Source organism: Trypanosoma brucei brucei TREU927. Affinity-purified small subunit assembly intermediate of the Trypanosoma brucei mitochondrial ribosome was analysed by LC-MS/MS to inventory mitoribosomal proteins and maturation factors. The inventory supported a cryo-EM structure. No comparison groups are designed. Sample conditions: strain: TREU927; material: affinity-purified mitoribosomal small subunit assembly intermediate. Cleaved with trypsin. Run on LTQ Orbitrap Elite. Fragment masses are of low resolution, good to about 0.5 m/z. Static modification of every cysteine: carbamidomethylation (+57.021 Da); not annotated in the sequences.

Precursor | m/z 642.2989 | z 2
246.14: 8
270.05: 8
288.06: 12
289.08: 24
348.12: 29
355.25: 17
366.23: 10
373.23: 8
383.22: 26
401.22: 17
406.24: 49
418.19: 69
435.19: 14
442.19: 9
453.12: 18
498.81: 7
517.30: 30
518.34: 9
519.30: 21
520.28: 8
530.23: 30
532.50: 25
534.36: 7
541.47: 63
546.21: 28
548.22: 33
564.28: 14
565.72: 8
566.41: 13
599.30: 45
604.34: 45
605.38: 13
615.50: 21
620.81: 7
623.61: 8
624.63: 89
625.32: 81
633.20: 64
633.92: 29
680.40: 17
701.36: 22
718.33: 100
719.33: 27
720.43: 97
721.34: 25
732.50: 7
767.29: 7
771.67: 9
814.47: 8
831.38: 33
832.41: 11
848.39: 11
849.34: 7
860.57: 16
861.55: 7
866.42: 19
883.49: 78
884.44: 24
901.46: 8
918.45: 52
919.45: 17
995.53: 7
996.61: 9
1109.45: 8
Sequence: DSYSLNSVENR (prob. 0.99)
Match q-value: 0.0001 | Protein: TRUD domain-containing protein (Tb11.02.3800, Q385G9) | Position in protein: 151-161 | Order not shown by the fragments: D1-S2
Matched peaks:
289.08: y2
418.19: y3
517.30: y4
604.34: y5
718.33: y6
831.38: y7
918.45: y8
541.47: y9^2
366.23: b3
453.12: b4
680.40: b6
767.29: b7
866.42: b8
995.53: b9
1109.45: b10
401.22: y3-NH3
701.36: y6-NH3
814.47: y7-NH3
901.46: y8-NH3
348.12: b3-H2O
435.19: b4-H2O
548.22: b5-H2O
848.39: b8-H2O
633.20: parent-H2O^2
518.34: y4 M+1
605.38: y5 M+1
719.33: y6 M+1
832.41: y7 M+1
919.45: y8 M+1